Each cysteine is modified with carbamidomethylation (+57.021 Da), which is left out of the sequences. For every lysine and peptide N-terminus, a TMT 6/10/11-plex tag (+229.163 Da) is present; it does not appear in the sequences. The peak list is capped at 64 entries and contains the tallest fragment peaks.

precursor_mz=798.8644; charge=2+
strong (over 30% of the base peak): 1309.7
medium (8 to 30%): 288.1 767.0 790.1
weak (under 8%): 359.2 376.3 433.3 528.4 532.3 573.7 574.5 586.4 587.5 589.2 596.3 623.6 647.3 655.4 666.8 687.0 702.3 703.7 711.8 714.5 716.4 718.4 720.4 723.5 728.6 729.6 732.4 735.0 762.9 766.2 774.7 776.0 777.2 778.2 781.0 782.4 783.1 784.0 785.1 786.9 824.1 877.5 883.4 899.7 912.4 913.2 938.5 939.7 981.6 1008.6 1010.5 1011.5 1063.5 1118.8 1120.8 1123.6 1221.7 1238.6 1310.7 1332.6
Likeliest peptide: VQAWYMDDAPGD
Probability correct: 0.99
Runners-up: none
Mass error: +0.8 ppm | Matched intensity: 62% | Cleavages seen: 6 of 11 | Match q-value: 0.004 | Observed mass: 1595.714 Da | Termini: one end was not made by the enzyme | Order not shown by the fragments: V1-W4, P10-D12
Peak labels: 288.1 y3, 359.2 y4, 702.3 y7-18, 714.5 b4, 720.4 y7, 790.1 precursor-18(2+), 877.5 b5, 883.4 y8, 1008.6 b6, 1123.6 b7, 1221.7 b8-17, 1238.6 b8, 1309.7 b9, 1310.7 b9 13C

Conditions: The sample was sourced from Homo sapiens. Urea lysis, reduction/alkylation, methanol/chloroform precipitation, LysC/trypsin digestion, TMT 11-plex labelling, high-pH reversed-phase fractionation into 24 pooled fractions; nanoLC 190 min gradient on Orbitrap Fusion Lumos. Sample details: run type: fraction series; strain: Jurkat; material: cells; health: T-cell acute lymphoblastic leukemia cell line; time: 4 hours; tmt channels: vehicle (DMSO) x3, ALV1 1 µM, ALV2 1 µM; fraction: 23. Proteins were subjected to digestion with trypsin. The measurements used Orbitrap Fusion Lumos as the mass spectrometer and CID for fragmentation. Expect fragment mass errors of up to 0.5 m/z.